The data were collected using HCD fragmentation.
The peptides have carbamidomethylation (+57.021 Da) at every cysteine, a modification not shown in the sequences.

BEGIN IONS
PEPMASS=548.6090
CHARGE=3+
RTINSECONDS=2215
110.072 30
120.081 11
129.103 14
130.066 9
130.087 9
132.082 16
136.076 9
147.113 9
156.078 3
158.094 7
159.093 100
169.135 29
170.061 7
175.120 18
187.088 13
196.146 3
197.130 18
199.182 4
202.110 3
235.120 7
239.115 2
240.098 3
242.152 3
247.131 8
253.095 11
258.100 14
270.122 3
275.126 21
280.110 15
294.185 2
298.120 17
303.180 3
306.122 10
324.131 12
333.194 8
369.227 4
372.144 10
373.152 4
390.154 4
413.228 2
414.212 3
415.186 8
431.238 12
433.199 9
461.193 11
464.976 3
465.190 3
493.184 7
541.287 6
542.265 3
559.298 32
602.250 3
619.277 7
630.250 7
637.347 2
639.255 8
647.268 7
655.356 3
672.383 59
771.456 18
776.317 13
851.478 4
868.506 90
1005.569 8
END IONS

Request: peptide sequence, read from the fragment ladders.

The precursor's neutral mass is 1642.805 Da, given m/z 548.6090 and charge 3+.

With water plus a proton (19.018) as the starting point, the y ladder from the C-terminus reads:
y1 175.120: +156.102 = R
y2 303.180: +128.060 = Q
y3 431.238: +128.058 = Q
y4 559.298: +128.060 = Q
y5 672.383: +113.085 = L/I
y6 771.456: +99.073 = V
y7 868.506: +97.050 = P
y8 1005.569: +137.063 = H
From the last y ion up to MH+: 638.24 = a gap, not read here

b-ion series, N-terminus onward, starting at 1.007 (a proton):
b 639.255: +638.248 = a gap, not read here
b 776.317: +137.062 = H

Result: <gap 638.248>HPVLQQQR, incomplete where a mass is shown. Mass does not tell L from I, so L stands for either.

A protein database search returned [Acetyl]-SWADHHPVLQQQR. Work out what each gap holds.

638.248 Da is [Acetyl]-SWADH, whose residues add up to 638.245.
The peptide's calculated mass is 1642.796 Da.

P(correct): 0.99
Explained peaks: 175.120 [y1]; 303.180 [y2]; 431.238 [y3]; 559.298 [y4]; 672.383 [y5]; 771.456 [y6]; 868.506 [y7]; 1005.569 [y8]; 639.255 [b5]; 776.317 [b6]; 158.094 [y1-NH3]; 413.228 [y3-H2O]; 414.212 [y3-NH3]; 541.287 [y4-H2O]; 655.356 [y5-NH3]; 851.478 [y7-NH3]; 298.120 [b2-H2O]; 169.135 [int. PV-CO]; 197.130 [int. PV]; 235.120 [int. HP]; 242.152 [int. LQ]; 247.131 [int. HH-CO]; 253.095 [int. DH]; 275.126 [int. HH]; 324.131 [int. ADH]; 373.152 [int. WAD]; 390.154 [int. DHH]; 461.193 [int. ADHH]; 110.072 [Imm-H]; 159.093 [Imm-W]